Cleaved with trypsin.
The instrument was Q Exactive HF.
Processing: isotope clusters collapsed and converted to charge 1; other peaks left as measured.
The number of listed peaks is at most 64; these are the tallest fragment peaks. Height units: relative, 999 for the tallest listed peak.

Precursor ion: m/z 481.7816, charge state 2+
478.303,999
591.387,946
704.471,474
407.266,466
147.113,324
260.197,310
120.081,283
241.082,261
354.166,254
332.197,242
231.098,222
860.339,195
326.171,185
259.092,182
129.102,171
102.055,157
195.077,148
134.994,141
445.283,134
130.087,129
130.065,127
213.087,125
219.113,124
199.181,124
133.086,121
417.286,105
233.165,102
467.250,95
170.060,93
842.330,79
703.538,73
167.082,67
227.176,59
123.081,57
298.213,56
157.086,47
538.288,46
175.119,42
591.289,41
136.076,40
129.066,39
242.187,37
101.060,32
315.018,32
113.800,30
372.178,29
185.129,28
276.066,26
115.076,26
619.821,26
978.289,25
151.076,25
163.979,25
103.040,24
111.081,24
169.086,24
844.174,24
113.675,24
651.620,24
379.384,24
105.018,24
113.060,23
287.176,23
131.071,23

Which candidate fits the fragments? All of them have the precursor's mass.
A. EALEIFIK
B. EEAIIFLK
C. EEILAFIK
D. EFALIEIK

C, EEILAFIK.

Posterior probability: 99%
Ion assignments: [(147.113, "y1"), (260.197, "y2"), (407.266, "y3"), (478.303, "y4"), (591.387, "y5"), (704.471, "y6"), (259.092, "b2"), (372.178, "b3"), (129.102, "y1-H2O"), (130.087, "y1-NH3"), (242.187, "y2-H2O"), (241.082, "b2-H2O"), (354.166, "b3-H2O"), (467.250, "b4-H2O"), (538.288, "b5-H2O"), (102.055, "a1"), (231.098, "a2"), (185.129, "int LA"), (199.181, "int IL-CO"), (219.113, "int AF"), (227.176, "int IL"), (298.213, "int ILA"), (332.197, "int LAF"), (445.283, "int ILAF"), (120.081, "immonium F")]